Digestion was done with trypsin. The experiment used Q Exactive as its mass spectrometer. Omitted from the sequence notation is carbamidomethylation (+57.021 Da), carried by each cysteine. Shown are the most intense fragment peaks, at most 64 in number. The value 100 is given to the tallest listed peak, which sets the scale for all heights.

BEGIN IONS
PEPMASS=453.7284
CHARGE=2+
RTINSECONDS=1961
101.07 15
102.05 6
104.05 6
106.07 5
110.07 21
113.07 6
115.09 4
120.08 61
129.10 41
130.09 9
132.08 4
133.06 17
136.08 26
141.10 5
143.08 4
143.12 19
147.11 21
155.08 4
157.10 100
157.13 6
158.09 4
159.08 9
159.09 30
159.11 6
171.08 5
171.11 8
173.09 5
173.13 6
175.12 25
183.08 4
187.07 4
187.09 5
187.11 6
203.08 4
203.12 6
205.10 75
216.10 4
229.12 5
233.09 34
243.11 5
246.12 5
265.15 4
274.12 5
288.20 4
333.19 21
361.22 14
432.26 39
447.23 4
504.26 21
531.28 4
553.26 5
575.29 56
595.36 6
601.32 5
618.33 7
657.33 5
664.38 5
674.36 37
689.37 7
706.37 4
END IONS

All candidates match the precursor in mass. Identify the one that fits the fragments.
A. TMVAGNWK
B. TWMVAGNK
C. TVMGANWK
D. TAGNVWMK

Candidate A: TMVAGNWK.

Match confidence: 0.99
Peak identities: 205.10 = a2 | 575.29 = y5 | 129.10 = y1-H2O | 674.36 = y6 | 233.09 = b2 | 159.09 = imm. W | 504.26 = y4 | 147.11 = y1 | 333.19 = y2 | 130.09 = y1-NH3 | 104.05 = imm. M | 243.11 = internal AGN | 657.33 = y6-NH3 | 447.23 = y3